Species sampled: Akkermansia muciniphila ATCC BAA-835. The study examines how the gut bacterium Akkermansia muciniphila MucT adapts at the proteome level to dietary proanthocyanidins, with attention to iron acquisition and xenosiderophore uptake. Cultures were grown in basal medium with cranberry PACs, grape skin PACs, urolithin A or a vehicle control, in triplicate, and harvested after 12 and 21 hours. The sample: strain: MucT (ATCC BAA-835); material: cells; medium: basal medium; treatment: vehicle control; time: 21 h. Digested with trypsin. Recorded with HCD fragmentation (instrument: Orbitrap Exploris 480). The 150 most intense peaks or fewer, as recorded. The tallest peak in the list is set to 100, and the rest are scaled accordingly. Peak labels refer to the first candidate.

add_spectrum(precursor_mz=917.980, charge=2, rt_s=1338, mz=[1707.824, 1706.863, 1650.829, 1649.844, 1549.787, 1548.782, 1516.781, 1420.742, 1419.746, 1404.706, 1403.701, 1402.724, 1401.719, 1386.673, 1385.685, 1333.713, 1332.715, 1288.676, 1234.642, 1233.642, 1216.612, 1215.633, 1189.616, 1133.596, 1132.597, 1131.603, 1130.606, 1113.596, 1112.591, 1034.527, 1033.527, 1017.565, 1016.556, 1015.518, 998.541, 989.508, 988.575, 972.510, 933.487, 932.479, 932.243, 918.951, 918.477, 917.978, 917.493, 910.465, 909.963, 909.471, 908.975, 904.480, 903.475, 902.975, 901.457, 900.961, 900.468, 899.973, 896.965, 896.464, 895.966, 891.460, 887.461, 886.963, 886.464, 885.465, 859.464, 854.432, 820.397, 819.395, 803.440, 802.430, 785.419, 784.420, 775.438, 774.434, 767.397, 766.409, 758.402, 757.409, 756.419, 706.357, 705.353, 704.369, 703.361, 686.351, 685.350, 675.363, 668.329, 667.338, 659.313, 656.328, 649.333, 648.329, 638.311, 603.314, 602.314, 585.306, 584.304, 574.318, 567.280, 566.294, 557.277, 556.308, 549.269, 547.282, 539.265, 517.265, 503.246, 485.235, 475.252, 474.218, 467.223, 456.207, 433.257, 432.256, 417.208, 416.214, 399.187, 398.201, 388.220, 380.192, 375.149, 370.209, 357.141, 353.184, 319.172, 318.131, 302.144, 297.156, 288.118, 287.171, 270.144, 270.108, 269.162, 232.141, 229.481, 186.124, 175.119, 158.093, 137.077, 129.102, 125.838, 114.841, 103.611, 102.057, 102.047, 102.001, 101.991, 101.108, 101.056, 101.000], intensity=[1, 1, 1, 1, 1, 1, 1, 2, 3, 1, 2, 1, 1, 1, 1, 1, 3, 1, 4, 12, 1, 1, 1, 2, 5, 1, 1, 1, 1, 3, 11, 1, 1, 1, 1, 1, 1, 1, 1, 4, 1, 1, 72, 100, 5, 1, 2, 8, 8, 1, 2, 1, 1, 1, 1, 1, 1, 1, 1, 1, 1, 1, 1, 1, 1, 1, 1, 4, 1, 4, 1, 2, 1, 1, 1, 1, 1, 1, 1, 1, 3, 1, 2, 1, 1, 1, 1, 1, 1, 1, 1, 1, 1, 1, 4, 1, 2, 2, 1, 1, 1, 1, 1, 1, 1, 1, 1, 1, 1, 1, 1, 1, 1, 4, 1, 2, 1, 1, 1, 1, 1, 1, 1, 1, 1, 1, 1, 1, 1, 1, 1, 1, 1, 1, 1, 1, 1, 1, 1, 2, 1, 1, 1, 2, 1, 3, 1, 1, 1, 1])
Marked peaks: 101.108: a1, 158.093: y1-NH3, 175.119: y1, 186.124: b2, 232.141: y2, 269.162: b3-H2O, 270.108: internal GTE-H2O, 270.144: b3-NH3, 287.171: b3, 288.118: internal GTE, 302.144: y3-NH3, 318.131: internal TES, 319.172: y3, 375.149: internal GTES, 388.220: a4, 398.201: b4-H2O, 399.187: b4-NH3, 416.214: b4, 432.256: y4, 433.257: y4 13C, 475.252: a5, 485.235: b5-H2O, 503.246: b5, 517.265: y10++, 547.282: y5, 574.318: a6, 584.304: b6-H2O, 585.306: b6-H2O 13C, 602.314: b6, 603.314: b6 13C, 648.329: y6, 649.333: y6 13C, 675.363: a7, 685.350: b7-H2O, 686.351: b7-H2O 13C, 703.361: b7, 704.369: b7 13C, 705.353: y7, 706.357: y7 13C, 774.434: a8, 775.438: a8 13C, 784.420: b8-H2O, 785.419: b8-H2O 13C, 802.430: b8, 803.440: b8 13C, 819.395: y8, 820.397: y8 13C, 885.465: b9-H2O, 886.464: b9-H2O 13C, 903.475: b9, 904.480: b9 13C, 908.975: parent-H2O++, 909.471: parent-H2O++ 13C, 917.978: parent++, 918.477: parent++ 13C, 932.479: y9, 933.487: y9 13C, 1015.518: y10-H2O, 1016.556: b10, 1017.565: b10 13C, 1033.527: y10, 1034.527: y10 13C, 1112.591: b11-H2O, 1113.596: b11-H2O 13C, 1130.606: b11, 1131.603: b11 13C, 1132.597: y11, 1133.596: y11 13C, 1215.633: y12-H2O, 1216.612: y12-NH3, 1233.642: y12, 1234.642: y12 13C, 1288.676: b13, 1332.715: y13, 1333.713: y13 13C, 1385.685: b14-H2O, 1386.673: b14-NH3, 1403.701: b14, 1404.706: b14 13C, 1419.746: y14, 1420.742: y14 13C, 1516.781: b15, 1548.782: y15, 1549.787: y15 13C, 1649.844: y16, 1706.863: y17
First choice: KGTESVTVTLNGTDISGR (prob. 99%)
Modified residues: none
Cleavages seen: 17 of 17
Precursor neutral mass: 1833.945 Da
Residues whose order the peaks leave open: none